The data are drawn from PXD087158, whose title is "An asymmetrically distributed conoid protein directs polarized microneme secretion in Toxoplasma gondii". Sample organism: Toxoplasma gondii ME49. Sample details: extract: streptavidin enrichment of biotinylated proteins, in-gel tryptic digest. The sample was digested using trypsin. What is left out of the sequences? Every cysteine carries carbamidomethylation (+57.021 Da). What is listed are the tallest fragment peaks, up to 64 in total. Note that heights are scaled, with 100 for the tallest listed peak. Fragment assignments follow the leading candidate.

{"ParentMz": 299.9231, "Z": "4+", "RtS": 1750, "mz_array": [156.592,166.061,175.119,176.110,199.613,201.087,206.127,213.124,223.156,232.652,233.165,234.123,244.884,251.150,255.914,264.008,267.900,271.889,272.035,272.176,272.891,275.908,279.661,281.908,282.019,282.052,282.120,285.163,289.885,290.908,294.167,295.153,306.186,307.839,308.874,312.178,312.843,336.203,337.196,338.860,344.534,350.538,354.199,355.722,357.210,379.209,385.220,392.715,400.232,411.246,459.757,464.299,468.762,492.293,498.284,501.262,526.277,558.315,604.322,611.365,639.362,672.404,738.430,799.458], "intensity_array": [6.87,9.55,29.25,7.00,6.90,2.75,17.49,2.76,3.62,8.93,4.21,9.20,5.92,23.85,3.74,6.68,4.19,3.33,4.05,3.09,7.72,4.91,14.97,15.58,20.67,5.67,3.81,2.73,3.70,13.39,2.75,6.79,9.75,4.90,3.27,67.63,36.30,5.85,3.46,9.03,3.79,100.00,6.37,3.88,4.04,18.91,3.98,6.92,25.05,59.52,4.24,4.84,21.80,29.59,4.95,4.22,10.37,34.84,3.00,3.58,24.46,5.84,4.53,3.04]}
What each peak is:
- 350.538: y9(3+)
- 312.178: y2
- 411.246: y3
- 312.843: y8(3+)
- 558.315: y4
- 175.119: y1
- 400.232: y7(2+)
- 639.362: b6
- 251.150: int(LH)
- 468.762: y8(2+)
- 379.209: int(LHGA)
- 206.127: y3(2+)
- 279.661: y4(2+)
- 526.277: b5
- 199.613: b3(2+)
- 156.592: y2(2+)
- 295.153: y2-NH3
- 336.203: y5(2+)
- 498.284: a5
- 233.165: a2
- 223.156: int(LH-CO)
- 611.365: a6
- 799.458: y7
- 294.167: y2-H2O
Top candidate: FLHGAIFVHR
Confidence: 0.99
Lower-ranked matches: none in contention
Calculated mass: 1195.6614 Da
Precursor mass error: +1.5 ppm
Explained intensity: 67%
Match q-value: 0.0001
Taxon: Toxoplasma gondii
Precursor neutral mass: 1195.663 Da